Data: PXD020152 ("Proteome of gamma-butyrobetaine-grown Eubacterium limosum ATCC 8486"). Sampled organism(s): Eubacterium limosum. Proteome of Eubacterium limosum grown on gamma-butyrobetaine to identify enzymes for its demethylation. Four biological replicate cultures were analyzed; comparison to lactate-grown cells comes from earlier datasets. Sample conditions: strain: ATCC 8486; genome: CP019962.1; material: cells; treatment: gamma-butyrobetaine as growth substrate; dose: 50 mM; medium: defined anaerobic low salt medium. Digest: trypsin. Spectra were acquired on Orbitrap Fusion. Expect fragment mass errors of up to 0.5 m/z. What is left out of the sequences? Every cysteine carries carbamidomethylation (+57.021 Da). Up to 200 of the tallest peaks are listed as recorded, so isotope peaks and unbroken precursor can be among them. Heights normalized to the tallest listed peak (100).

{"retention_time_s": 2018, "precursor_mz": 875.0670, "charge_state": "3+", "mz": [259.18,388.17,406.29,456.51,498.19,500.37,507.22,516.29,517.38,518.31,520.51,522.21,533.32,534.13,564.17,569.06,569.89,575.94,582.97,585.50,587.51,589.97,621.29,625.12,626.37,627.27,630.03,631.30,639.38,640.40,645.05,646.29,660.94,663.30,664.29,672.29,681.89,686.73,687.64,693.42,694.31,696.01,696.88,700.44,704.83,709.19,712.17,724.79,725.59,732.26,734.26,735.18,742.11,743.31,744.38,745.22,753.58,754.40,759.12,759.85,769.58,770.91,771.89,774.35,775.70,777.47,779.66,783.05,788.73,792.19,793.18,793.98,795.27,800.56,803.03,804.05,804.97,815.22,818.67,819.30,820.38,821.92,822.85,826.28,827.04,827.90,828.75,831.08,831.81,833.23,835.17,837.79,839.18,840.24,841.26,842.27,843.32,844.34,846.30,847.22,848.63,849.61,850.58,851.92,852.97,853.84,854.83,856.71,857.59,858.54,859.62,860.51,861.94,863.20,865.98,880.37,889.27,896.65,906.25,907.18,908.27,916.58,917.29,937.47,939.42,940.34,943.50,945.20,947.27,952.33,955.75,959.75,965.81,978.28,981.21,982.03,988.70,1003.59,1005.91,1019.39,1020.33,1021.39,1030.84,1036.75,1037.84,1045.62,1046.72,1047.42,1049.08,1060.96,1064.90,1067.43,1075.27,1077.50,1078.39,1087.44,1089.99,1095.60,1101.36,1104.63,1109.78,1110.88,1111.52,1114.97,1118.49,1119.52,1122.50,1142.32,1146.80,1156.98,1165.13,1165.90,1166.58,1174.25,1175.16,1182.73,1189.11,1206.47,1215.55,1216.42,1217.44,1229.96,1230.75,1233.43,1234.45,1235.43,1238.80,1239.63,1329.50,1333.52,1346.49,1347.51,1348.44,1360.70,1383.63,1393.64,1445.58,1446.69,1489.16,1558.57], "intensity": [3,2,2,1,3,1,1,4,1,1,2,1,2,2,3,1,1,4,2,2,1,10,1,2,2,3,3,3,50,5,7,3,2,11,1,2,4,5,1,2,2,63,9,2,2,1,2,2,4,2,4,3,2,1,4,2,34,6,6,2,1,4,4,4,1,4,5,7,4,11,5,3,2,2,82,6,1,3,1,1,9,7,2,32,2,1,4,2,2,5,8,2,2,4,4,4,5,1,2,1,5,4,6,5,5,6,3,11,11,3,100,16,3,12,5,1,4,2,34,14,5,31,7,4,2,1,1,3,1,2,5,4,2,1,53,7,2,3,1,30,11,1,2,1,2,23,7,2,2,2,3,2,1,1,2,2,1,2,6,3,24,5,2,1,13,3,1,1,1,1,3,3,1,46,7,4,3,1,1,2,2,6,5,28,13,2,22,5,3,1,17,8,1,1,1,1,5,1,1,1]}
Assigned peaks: 534.13 is y4, 564.17 is b5, 589.97 is b10^2, 639.38 is b11^2, 663.30 is y5, 664.29 is y5 isotope, 696.01 is b12^2, 753.58 is b13^2, 792.19 is y6, 793.18 is y6 isotope, 803.03 is b14^2, 826.28 is b21^3, 835.17 is y14-18^2 or y14-17^2, 859.62 is b15^2, 889.27 is y7-17, 906.25 is y7, 907.18 is y7 isotope, 916.58 is b16^2, 981.21 is b17^2, 1019.39 is y8, 1020.33 is y8 isotope, 1045.62 is b18^2, 1109.78 is b19^2, 1118.49 is y9, 1119.52 is y9 isotope, 1174.25 is b20^2, 1216.42 is y10-17, 1217.44 is y10-17 isotope, 1233.43 is y10, 1234.45 is y10 isotope, 1238.80 is b21^2, 1346.49 is y11, 1347.51 is y11 isotope, 1445.58 is y12, 1446.69 is y12 isotope
Top candidate: HPEAEEEDKIVLDVLNEEQEEE
Certainty: 99%
PTMs: none | Elemental formula: C110H171N27O47 | Backbone bonds with an ion: 13 of 21 | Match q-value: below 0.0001 | Observed mass: 2622.179 Da | Stretches of unproven order: H1-E5, E6-I10